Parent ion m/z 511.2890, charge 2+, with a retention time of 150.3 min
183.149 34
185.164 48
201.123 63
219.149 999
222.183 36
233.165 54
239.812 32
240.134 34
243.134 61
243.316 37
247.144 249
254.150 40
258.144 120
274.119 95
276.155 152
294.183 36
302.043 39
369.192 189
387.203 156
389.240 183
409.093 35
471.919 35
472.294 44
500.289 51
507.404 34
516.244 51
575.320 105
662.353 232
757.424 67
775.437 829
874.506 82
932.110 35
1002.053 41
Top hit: FVLSWLEK, 0.99
Modified residues: none | Formula: C51H76N10O12 | Monoisotopic mass: 1020.5644 Da | Precursor error: -0.9 ppm | Explained intensity: 86% | Backbone bonds with an ion: 6 of 7 | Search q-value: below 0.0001 | Taxon: Chlorobaculum tepidum | Stretches of unproven order: E7-K8
Fragment annotation: 276.155 [y_2]; 389.240 [y_3]; 575.320 [y_4]; 662.353 [y_5]; 775.437 [y_6]; 874.506 [y_7]; 247.144 [b_2]; 258.144 [y_2-H2O]; 757.424 [y_6-H2O]; 219.149 [a_2]; 201.123 [int(LS)]; 243.134 [int(LE)]; 274.119 [int(SW)]; 369.192 [int(LSW-H2O)]; 387.203 [int(LSW)]; 500.289 [int(LSWL)]; 516.244 [int(SWLE)]

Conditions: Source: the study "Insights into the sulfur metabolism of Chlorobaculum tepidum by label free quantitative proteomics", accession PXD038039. The sample was prepared from Chlorobaculum tepidum TLS. The sample: material: whole cell lysate; time: 40 hours post incubation. The proteins underwent trypsin digestion. The fragments were produced by HCD.